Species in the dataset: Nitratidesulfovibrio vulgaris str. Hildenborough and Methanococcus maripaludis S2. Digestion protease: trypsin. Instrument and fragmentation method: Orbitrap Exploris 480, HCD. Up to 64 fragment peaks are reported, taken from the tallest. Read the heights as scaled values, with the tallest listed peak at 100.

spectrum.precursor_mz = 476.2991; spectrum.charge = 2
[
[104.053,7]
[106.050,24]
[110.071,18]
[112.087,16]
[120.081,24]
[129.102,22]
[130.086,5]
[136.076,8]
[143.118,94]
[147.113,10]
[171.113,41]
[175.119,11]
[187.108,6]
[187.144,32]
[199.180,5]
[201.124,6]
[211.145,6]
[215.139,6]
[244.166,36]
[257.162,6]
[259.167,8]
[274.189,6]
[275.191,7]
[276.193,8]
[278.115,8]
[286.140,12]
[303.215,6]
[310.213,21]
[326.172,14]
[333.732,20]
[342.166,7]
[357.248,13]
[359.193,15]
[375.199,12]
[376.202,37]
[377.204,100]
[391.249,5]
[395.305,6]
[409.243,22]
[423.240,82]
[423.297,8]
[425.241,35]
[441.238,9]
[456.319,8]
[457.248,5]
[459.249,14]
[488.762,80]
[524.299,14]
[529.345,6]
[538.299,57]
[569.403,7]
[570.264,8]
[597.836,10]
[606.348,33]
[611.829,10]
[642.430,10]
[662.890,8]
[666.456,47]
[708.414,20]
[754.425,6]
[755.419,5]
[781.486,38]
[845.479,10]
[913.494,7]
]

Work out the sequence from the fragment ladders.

Precursor at m/z 476.2991 and 2+, hence neutral mass 950.584 Da.

y ladder as read from the C-terminus, with water plus a proton (19.018) as the base:
y1 147.113: +128.095 = K
y2 244.166: +97.053 = P
y3 357.248: +113.082 = L/I
y4 456.319: +99.071 = V
y5 569.403: +113.084 = L/I
y6 666.456: +97.053 = P
y7 781.486: +115.030 = D
From: last y ion; to: whole peptide (MH+); difference: 170.10 = perhaps A + V, or G + L/I (order unknown)

We read the b series from the N-terminus, starting from a proton (1.007):
b2 171.113: +170.106 = perhaps A + V, or G + L/I (order unknown)
b3 286.140: +115.027 = D

The steps fix [170.106]DPLVLPK, where a mass stands for residues that they leave open. Leu and Ile weigh the same, so both are written L.

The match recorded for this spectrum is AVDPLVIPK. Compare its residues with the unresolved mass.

170.106 Da is AV, whose residues add up to 170.106.
Whole peptide: calculated 950.580 Da, measured 950.584.

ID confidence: confident
Explained peaks: 129.10 -> y1-H2O, 130.09 -> y1-NH3, 143.12 -> a2, 147.11 -> y1, 171.11 -> b2, 244.17 -> y2, 286.14 -> b3, 310.21 -> PLV internal, 326.17 -> DPL internal, 333.73 -> y6++, 357.25 -> y3, 391.25 -> y7++, 423.30 -> PLVI internal, 425.24 -> VDPL internal, 456.32 -> y4, 569.40 -> y5, 666.46 -> y6, 781.49 -> y7